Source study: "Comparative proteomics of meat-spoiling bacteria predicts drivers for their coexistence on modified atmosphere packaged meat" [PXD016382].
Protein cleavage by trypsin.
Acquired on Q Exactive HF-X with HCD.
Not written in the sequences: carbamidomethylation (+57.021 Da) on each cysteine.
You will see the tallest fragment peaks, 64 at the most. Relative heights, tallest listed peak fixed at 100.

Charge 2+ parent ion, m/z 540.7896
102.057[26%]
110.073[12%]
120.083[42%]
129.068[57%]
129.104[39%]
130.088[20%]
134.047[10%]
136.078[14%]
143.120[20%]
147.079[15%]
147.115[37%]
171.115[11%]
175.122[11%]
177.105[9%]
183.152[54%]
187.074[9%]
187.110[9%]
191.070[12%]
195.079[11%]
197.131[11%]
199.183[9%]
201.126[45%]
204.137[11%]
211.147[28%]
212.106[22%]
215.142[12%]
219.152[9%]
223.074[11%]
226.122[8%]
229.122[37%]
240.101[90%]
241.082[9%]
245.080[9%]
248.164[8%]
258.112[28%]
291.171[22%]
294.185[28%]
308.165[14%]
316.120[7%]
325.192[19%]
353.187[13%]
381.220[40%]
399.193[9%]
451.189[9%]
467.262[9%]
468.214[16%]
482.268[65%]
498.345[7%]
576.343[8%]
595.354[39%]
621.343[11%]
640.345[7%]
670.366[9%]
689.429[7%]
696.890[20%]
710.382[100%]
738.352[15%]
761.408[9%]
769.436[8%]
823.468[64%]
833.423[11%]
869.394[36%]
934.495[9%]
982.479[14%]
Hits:
1) EQIDITSFK, 99%
Modified residues: none; Precursor mass error: +13.6 ppm; Bond coverage: 7 of 8; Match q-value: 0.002; Observed mass: 1079.565 Da
Ion assignments:
102.057	a1
120.083	Imm-F
129.104	y1-H2O
130.088	y1-NH3
147.115	y1
197.131	internal-IT-H2O
201.126	internal-ID-CO
215.142	internal-IT
229.122	internal-ID
240.101	b2-H2O
258.112	b2
294.185	y2
353.187	b3-H2O
381.220	y3
467.262	y8-H2O^2
468.214	b4-H2O
482.268	y4
595.354	y5
710.382	y6
823.468	y7
934.495	y8-NH3